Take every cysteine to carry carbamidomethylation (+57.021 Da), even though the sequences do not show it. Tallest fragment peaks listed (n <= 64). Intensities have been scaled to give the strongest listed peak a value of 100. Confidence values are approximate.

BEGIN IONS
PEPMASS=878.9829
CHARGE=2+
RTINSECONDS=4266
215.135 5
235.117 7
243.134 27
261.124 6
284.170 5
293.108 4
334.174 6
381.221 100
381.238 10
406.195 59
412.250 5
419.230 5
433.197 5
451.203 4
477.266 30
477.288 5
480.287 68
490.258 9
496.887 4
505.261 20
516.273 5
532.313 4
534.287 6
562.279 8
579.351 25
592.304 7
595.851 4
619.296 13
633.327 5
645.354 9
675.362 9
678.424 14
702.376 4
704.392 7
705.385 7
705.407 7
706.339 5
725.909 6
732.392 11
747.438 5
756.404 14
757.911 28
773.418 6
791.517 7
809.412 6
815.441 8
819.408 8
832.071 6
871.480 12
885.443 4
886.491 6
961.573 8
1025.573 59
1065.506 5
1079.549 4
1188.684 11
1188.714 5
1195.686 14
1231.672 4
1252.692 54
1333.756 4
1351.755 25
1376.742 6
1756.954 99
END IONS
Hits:
1) LEYVGGISM(+15.99)LVVVPHK: 99%
Modifications: oxidation on M9
Error: -4.6 ppm
Explained intensity: 77%
Protein: Serpin family D member 1 (SERPIND1, F6R4P6)
Position in protein: 414-429
Taxon: Bos taurus
Fragment ions:
215.135,a2
235.117,int. PH
243.134,b2
261.124,int. M(+15.99)L
284.170,y2
381.221,y3
406.195,b3
477.266,a4
480.287,y4
505.261,b4
534.287,a5
562.279,b5
579.351,y5
619.296,b6
678.424,y6
704.392,a7
732.392,b7
757.911,y14²⁺
791.517,y7
819.408,b8
961.573,y9-CH4SO
1025.573,y9
1079.549,b10
1195.686,y11
1252.692,y12
1333.756,y13-H2O
1351.755,y13
1376.742,b13
1756.954,prec

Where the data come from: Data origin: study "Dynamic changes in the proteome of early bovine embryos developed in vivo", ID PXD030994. Species: Bos taurus. Sample conditions: strain: Holstein (donor dams); material: pooled embryos; setting: developed in vivo; time: 8-12 cell stage. Digestion was done with trypsin. Data acquired on timsTOF Pro.